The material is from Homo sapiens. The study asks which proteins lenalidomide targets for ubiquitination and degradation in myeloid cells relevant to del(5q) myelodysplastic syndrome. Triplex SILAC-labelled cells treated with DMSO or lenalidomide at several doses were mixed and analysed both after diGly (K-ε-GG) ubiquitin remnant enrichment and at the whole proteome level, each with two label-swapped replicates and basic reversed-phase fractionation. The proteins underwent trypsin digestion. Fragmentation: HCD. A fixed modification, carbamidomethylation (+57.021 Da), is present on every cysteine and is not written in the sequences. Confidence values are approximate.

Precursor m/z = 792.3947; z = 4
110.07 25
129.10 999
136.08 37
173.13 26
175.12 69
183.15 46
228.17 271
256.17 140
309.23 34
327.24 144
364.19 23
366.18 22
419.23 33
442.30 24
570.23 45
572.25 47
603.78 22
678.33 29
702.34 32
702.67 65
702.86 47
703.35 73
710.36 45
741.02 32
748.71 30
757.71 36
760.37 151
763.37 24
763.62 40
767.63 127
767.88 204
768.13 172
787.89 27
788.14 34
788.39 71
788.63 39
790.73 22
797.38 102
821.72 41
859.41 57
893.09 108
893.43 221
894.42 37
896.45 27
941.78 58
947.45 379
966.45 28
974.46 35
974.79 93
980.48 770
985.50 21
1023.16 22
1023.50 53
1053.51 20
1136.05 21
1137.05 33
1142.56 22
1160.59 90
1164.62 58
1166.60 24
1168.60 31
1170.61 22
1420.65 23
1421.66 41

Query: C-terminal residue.
That is arginine (R).

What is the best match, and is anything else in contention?
VKVYTLNEDRQWDDRGTGHVSSGYVER, probability 99%

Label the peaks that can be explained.
imm H = 110.07 | imm Y = 136.08 | y1+ = 175.12 | b2+ = 228.17 | b3-H2O+ = 309.23 | b3+ = 327.24 | int VYT = 364.19 | y18+++ = 702.34 | y18+++ iso1 = 702.67 | y13++ = 702.86 | y13++ iso1 = 703.35 | y6+ = 710.36 | b19+++ = 757.71 | y14++ = 760.37 | y26++++ = 767.63 | y26++++ iso1 = 767.88 | y26++++ iso2 = 768.13 | precursor-H2O++++ = 787.89 | precursor-NH3++++ = 788.14 | precursor-NH3++++ iso1 = 788.39 | b20+++ = 790.73 | y7+ = 797.38 | y21+++ = 821.72 | y22+++ = 859.41 | y23+++ = 893.09 | y23+++ iso1 = 893.43 | y8+ = 896.45 | y24+++ = 947.45 | y17-NH3++ = 966.45 | y25+++ = 980.48 | y26+++ = 1023.16 | y26+++ iso1 = 1023.50 | b19++ = 1136.05 | y24++ = 1420.65